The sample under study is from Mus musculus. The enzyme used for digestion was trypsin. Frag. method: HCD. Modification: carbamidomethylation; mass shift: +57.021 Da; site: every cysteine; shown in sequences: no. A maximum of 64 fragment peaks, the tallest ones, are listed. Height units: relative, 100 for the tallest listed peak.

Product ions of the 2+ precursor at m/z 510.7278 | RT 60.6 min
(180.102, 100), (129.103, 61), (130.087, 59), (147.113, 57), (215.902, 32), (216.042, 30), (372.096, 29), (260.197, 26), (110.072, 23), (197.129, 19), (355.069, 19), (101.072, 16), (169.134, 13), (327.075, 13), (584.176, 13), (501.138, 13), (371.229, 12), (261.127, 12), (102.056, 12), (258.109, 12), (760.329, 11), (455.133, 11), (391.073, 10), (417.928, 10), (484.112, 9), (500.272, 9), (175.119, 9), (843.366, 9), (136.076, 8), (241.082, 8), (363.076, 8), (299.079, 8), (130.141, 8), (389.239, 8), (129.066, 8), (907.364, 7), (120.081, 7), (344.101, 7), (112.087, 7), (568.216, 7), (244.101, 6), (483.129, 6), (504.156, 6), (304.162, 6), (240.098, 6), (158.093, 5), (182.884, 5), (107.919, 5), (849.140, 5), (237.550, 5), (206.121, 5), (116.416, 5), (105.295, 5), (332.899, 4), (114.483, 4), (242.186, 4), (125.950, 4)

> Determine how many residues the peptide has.
7 amino acid residues.

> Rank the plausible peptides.
1) LM[Oxidation]Y[Phospho]QELK | very high, 99%

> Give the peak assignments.
| m/z | ion |
|---|---|
| 147.113 | y1 |
| 260.197 | y2 |
| 389.239 | y3 |
| 760.329 | y5 |
| 907.364 | y6 |
| 261.127 | b2 |
| 504.156 | b3 |
| 129.103 | y1-H2O |
| 130.087 | y1-NH3 |
| 242.186 | y2-H2O |
| 371.229 | y3-H2O |
| 500.272 | y4-NH3 |
| 843.366 | y6-CH4SO |
| 197.129 | b2-CH4SO |
| 568.216 | b4-CH4SO |
| 483.129 | int Y[Phospho]QE-H2O |
| 501.138 | int Y[Phospho]QE |
| 101.072 | Q immonium |
| 102.056 | E immonium |
| 136.076 | Y immonium |
| 216.042 | Y(ph) immonium |

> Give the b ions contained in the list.
b2 and b3.

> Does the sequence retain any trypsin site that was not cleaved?
No missed sites.

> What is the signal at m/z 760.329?
That peak, m/z 760.329, is y5: the last 5 residues (YQELK), charge 1+.